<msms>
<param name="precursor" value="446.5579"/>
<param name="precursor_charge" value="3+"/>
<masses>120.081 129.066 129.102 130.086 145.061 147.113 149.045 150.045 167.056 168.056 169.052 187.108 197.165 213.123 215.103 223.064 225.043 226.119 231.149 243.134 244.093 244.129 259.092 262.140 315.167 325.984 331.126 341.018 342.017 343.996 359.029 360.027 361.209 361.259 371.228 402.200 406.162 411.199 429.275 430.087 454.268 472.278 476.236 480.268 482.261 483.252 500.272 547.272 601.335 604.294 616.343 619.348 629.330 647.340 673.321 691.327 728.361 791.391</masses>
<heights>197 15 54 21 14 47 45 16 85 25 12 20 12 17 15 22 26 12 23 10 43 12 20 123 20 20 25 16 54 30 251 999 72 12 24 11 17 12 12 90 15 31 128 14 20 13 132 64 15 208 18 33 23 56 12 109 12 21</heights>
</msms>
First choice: KIEEFSGAN[Deamidated]VDK
Probability correct: 99%
Alternatives: none close
PTMs: deamidation on N9
Chemical formula: C58H92N14O22
Theoretical neutral mass: 1336.6511 Da
Precursor mass error: +0.6 ppm
Bond coverage: 9 of 11
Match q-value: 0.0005
Measured neutral mass: 1336.652 Da
Order not fixed by the main ion series: K1-E3
Fragment annotation:
y6	604.294
imm. F	120.081
b4	500.272
y4	476.236
y2	262.140
y7	691.327
y3	361.209
y5	547.272
b5	647.340
y1-H2O	129.102
y1	147.113
internal-GAN[Deamidated]	244.093
a5	619.348
a4	472.278
internal-SGAN[Deamidated]	331.126
b3	371.228
b5-H2O	629.330
b7	791.391
y1-NH3	130.086
b5-H2O²⁺	315.167
b4-H2O	482.261
internal-EEF	406.162
y7-H2O	673.321
y2-H2O	244.129

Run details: The study covers Spodoptera frugiperda and Trichoplusia ni. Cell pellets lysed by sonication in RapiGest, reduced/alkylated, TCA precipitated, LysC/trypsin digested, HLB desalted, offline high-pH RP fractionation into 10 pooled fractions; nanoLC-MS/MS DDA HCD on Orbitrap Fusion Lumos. Conditions of this sample: strain: High Five; material: cells; extract: tryptic peptides, high pH reversed-phase prefractionated; method: MaxQuant Andromeda peak list, HCD FTMS. Cleaved with trypsin. Fragment m/z values are singly charged equivalents where a charge could be assigned, and as recorded otherwise.